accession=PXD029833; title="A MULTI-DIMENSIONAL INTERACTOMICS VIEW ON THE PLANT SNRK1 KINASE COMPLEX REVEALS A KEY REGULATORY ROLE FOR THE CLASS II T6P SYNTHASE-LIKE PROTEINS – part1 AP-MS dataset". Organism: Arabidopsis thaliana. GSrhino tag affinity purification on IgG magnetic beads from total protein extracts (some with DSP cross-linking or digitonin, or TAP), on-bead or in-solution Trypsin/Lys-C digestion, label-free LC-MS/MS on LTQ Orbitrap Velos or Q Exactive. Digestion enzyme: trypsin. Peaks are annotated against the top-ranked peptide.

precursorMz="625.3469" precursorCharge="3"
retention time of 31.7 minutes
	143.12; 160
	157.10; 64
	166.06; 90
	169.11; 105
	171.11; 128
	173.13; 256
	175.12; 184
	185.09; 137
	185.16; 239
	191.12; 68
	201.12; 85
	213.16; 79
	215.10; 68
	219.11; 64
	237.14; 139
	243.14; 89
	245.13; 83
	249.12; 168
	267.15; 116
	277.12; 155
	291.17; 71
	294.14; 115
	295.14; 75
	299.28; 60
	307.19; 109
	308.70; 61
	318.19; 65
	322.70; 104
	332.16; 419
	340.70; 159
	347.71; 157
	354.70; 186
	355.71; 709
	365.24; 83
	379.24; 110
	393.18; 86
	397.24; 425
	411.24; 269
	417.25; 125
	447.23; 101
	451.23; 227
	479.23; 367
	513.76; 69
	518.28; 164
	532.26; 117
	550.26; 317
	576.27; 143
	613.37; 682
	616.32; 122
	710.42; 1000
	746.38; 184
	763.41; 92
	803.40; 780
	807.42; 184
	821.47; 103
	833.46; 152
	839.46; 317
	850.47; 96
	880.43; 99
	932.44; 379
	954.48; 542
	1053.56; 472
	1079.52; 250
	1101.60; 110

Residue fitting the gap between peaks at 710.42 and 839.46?
Difference 129.04, in line with glutamate (E) (residue mass 129.04).

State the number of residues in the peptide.
It has 16 residues.

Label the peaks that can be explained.
y1 = 175.12 | y3 = 417.25 | y5 = 613.37 | y5²⁺ = 307.19 | y6 = 710.42 | y6²⁺ = 355.71 | y7 = 839.46 | y8 = 954.48 | y9 = 1053.56 | b2 = 237.14 | b6²⁺ = 354.70 | b7 = 821.47 | b7²⁺ = 411.24 | b9²⁺ = 518.28

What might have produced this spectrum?
VHKPM[Oxidation]VIVDEPPVIER
ID confidence: near certain, 99%
Not ruled out: none found
Looks chimeric with: GIFEGGLESANR (2+), giving b2 = 171.11 | y4 = 447.23 | y5 = 576.27 | y7 = 746.38 | b8 = 803.40 | y9 = 932.44 | y10 = 1079.52